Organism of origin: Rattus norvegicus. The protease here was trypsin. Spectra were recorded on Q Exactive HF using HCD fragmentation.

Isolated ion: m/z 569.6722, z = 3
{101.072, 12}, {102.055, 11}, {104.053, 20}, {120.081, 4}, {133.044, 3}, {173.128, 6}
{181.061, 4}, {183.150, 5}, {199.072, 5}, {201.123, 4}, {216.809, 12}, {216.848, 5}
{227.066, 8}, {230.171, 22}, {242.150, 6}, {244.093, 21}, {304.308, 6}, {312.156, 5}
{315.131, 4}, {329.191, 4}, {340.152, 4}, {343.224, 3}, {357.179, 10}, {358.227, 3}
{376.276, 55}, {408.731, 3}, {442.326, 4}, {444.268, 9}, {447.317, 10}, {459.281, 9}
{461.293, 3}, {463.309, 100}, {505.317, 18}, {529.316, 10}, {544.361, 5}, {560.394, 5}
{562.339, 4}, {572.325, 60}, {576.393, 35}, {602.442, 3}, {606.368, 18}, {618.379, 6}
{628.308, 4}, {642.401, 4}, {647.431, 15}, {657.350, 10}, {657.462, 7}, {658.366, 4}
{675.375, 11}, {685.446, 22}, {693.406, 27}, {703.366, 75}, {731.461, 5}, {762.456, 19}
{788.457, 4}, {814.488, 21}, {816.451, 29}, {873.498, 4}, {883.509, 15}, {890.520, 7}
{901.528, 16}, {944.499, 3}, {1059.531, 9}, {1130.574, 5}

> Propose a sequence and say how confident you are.
[TMT6plex]-QTLLESLSTEK[TMT6plex], 99%

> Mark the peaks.
376.276 y1
505.317 y2
606.368 y3
693.406 y4
358.227 b1
459.281 b2
685.446 b4
814.488 b5
901.528 b6
675.375 y4-18
788.457 y5-18
883.509 b6-18
544.361 a3
101.072 imm(Q)
102.055 imm(E)
230.171 tag ion

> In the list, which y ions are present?
y1, y2, y3 and y4.

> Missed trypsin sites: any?
No missed cleavages.